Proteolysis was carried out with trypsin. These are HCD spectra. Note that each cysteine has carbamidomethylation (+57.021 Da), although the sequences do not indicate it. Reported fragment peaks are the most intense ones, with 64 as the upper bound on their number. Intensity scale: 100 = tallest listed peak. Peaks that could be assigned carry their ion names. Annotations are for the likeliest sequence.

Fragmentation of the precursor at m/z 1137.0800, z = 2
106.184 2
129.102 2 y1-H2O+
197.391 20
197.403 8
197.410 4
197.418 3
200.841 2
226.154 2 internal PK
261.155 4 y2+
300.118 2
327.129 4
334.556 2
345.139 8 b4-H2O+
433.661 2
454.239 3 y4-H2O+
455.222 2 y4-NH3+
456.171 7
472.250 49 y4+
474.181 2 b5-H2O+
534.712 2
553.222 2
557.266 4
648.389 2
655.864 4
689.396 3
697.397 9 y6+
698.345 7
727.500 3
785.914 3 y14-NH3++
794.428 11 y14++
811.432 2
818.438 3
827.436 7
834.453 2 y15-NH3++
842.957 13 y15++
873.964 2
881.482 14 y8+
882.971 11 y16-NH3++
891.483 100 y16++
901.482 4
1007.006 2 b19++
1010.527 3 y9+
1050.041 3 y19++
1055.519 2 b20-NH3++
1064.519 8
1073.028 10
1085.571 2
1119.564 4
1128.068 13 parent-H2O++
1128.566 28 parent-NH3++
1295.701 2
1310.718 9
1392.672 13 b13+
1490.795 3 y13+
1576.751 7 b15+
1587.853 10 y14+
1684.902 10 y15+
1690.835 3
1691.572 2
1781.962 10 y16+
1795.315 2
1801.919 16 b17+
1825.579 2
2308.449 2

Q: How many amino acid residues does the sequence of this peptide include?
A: 21 amino acid residues.

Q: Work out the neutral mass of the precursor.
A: 2272.145 Da = 2 × (m/z − 1.00728).

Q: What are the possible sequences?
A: SSSTEPPPPVRQEPSPKPNNK
Reliability: secure, 99%

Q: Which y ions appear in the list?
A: y2, y4, y6, y8, y9, y13, y14, y15, y16 and y19.